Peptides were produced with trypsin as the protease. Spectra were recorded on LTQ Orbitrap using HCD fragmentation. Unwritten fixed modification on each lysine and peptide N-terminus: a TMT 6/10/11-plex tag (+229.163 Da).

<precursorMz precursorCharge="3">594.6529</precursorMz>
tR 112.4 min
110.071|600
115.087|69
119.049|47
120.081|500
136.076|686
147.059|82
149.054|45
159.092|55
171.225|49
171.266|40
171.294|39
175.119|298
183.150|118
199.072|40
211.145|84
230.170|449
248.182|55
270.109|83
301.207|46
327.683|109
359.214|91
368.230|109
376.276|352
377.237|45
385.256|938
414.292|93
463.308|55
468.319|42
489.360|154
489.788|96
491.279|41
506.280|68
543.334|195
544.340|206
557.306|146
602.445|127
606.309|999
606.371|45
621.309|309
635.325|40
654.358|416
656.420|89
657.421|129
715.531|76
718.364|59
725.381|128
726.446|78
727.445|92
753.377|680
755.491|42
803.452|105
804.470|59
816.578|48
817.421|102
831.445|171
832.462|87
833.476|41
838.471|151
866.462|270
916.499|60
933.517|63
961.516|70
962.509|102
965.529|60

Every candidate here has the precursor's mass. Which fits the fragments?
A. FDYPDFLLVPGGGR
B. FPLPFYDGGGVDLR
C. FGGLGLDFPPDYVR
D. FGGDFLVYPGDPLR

Candidate D, FGGDFLVYPGDPLR.

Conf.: 0.99
Fragment ions: 175.119 -> y1 | 385.256 -> y3 | 557.306 -> y5 | 654.358 -> y6 | 327.683 -> y6++ | 817.421 -> y7 | 377.237 -> b1 | 491.279 -> b3 | 606.309 -> b4 | 753.377 -> b5 | 866.462 -> b6 | 965.529 -> b7 | 368.230 -> y3-NH3 | 506.280 -> y9-H2O++ | 725.381 -> a5 | 838.471 -> a6 | 183.150 -> internal PL-CO | 211.145 -> internal PL | 270.109 -> internal PGD | 120.081 -> imm. F | 136.076 -> imm. Y | 230.170 -> cleaved tag